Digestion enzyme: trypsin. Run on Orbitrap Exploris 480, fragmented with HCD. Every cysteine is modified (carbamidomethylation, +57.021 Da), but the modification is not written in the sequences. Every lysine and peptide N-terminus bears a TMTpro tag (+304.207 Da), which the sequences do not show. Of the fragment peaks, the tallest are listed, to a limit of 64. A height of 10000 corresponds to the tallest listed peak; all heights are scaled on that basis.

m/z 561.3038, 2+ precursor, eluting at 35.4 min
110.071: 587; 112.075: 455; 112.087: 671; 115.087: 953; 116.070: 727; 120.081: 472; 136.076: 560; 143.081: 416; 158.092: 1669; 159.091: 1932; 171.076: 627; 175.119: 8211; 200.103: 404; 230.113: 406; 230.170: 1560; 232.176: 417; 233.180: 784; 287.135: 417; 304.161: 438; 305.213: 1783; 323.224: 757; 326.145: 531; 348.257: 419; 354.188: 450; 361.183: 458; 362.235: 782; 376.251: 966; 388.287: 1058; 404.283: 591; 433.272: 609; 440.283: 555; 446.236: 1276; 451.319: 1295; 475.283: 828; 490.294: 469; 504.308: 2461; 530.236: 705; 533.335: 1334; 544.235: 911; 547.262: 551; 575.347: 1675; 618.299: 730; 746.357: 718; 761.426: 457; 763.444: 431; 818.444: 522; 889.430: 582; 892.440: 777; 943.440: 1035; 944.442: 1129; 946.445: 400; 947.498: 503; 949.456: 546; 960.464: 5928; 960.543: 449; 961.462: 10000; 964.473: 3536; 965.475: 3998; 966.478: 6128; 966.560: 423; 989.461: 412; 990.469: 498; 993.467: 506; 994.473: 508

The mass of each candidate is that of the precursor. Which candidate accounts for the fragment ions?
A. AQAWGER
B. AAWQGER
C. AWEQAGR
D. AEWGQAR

Answer: A
Number of matched b and y ions: 12 for A, 8 for B, 4 for C and 4 for D.

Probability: 99%
Assigned peaks: {"immonium R-NH3": 112.087, "y1-NH3": 158.092, "immonium W": 159.091, "y1": 175.119, "y2-NH3": 287.135, "y2": 304.161, "tag ion": 305.213, "a1": 348.257, "y3": 361.183, "b1": 376.251, "b2": 504.308, "y4-NH3": 530.236, "y4": 547.262, "b3": 575.347, "y5": 618.299, "y6": 746.357, "b4": 761.426, "b5": 818.444, "b6": 947.498}